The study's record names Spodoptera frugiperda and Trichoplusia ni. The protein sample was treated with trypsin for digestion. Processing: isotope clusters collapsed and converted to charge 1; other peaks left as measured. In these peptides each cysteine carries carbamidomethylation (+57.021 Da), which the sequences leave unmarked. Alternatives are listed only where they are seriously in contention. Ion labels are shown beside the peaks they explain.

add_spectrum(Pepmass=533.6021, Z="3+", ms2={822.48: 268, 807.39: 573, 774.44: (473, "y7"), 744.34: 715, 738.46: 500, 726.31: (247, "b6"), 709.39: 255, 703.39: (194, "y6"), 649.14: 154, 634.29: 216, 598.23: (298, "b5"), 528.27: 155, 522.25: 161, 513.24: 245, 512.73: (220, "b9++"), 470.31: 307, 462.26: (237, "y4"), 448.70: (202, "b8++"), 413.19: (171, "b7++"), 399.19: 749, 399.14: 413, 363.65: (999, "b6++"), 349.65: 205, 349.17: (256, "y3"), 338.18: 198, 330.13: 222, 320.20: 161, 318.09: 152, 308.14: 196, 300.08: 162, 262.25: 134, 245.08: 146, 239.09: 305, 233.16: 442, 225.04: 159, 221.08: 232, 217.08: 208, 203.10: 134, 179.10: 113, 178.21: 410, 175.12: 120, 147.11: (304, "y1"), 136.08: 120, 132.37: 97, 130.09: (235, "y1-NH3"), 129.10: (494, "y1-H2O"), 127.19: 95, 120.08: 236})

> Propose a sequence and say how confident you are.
{"(-17.03)-QPDHHQVAQLLSDK": 0.99}